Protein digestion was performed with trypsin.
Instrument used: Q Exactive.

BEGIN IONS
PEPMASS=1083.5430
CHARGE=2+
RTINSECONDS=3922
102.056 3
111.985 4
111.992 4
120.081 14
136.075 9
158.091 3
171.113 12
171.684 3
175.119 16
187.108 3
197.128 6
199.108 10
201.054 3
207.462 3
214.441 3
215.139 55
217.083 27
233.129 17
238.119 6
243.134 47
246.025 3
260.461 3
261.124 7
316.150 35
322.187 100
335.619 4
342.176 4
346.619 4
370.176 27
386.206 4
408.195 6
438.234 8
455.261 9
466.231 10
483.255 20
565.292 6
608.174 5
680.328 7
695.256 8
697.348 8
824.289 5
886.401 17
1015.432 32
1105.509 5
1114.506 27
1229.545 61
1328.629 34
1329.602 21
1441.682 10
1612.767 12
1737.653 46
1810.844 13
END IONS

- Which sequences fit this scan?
  ELIPTGNLVDVENTAYDFR 99%

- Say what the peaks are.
  * 322.19 = y2
* 1229.55 = y10
* 215.14 = a2
* 243.13 = b2
* 1328.63 = y11
* 1015.43 = y8
* 1114.51 = y9
* 483.26 = internal PTGNL
* 886.40 = y7
* 175.12 = y1
* 120.08 = immonium F
* 1810.84 = y16
* 1612.77 = y14
* 171.11 = internal PT-CO
* 199.11 = internal PT
* 1441.68 = y12
* 136.08 = immonium Y
* 386.21 = internal TGNL
* 158.09 = y1-NH3
* 102.06 = a1

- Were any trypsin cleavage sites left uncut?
  No, none.

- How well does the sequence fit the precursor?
  m/z calculated: 1083.5393. Resulting error: +3.4 ppm.

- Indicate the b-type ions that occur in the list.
  b2.

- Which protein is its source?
  Aldose 1-epimerase (galM, S6A0Y7, Treponema pedis), residues 237 to 255.